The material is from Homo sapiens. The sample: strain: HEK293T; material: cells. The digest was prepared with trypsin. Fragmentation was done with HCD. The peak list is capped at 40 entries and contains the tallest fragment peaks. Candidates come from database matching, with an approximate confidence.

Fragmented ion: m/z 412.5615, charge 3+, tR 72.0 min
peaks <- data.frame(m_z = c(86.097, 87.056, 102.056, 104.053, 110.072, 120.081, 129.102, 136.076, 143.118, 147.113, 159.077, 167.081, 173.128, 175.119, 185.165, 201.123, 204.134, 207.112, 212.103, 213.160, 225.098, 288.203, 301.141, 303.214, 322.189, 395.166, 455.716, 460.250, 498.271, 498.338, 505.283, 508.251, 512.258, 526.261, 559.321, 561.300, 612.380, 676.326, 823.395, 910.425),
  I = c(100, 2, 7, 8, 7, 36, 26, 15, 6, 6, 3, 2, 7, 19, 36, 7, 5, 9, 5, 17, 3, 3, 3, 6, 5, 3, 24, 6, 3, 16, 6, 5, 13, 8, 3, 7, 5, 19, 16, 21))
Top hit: LVLSFDEEKR, 99%
Mods: none | Elemental formula: C55H90N14O18 | Mass error: +5.6 ppm | Bonds covered: 7 of 9 | Protein: Nucleolar protein 12 (NOL12, Q9UGY1) | Order taken from the database: L1-V2
Annotation: 86.097 [immonium L/I] | 185.165 [a2] | 120.081 [immonium F] | 455.716 [y7²⁺] | 910.425 [y7] | 676.326 [y5] | 175.119 [y1] | 213.160 [b2] | 823.395 [y6] | 512.258 [y8²⁺] | 561.300 [y4] | 102.056 [immonium E] | 173.128 [LS-CO internal] | 201.123 [LS internal] | 303.214 [y2]